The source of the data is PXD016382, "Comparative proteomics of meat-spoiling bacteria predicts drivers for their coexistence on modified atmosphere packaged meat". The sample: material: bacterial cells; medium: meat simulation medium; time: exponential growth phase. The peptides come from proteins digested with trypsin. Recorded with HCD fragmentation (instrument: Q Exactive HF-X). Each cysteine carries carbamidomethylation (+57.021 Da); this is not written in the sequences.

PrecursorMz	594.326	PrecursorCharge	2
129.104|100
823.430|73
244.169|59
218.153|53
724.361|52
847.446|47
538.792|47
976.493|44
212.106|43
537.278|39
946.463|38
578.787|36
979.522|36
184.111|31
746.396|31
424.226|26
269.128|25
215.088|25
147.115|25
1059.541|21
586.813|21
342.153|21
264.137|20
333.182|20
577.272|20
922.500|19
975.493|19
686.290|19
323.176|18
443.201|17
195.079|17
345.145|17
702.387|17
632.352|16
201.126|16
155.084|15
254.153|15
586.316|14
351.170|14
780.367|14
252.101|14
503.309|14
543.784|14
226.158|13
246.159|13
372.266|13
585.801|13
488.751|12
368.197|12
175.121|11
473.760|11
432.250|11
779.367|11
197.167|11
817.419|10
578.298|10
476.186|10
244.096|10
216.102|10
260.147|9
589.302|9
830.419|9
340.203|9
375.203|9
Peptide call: KIEDLVDEAR
ID confidence: 90%
Mods: none
Chemical formula: C50H86N14O19
Bonds covered: 8 of 9
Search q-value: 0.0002
Order not shown by the fragments: V6-D7
Annotation: {"y1": 175.121, "y2": 246.159, "y3": 375.203, "y5": 589.302, "y6": 702.387, "y7": 817.419, "y8": 946.463, "y9": 1059.541}